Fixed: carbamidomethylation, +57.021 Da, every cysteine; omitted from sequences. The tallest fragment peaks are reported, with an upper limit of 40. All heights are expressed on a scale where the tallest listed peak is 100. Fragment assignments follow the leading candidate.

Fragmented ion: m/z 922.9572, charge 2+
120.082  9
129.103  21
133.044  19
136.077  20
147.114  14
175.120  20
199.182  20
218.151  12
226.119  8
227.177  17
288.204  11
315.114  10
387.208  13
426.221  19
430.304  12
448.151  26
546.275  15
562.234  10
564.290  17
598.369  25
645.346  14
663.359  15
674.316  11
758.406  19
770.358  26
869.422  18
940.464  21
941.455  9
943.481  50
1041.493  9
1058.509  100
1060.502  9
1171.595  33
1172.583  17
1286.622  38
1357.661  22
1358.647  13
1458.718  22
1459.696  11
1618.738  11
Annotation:
  175.120 y1
  288.204 y2
  598.369 y5
  758.406 y6
  943.481 y8
  1058.509 y9
  1171.595 y10
  1286.622 y11
  1357.661 y12
  1458.718 y13
  1618.738 y14
  227.177 b2
  387.208 b3
  674.316 b6
  1041.493 y9-NH3
  199.182 a2
  448.151 CTAD internal
  133.044 imm. C(cam)
First choice: ILCTADIN(+0.98)GQCPNVLR
Chance of being right: 99%
Mods: deamidation on N8
Molecular formula: C76H129N23O26S2
Error: +4.2 ppm
Matched intensity: 59%
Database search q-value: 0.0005
Order not shown by the fragments: G9-Q10, P12-V14

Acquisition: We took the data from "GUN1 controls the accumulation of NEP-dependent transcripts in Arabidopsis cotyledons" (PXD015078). The sample comes from Arabidopsis thaliana. Recorded for this sample: strain: Col-0; genotype: wild type; material: seedlings (cotyledons); treatment: none (no lincomycin); time: 6 days after sowing; extract: soluble protein fraction. Digestion enzyme: trypsin. MS instrument: Q Exactive.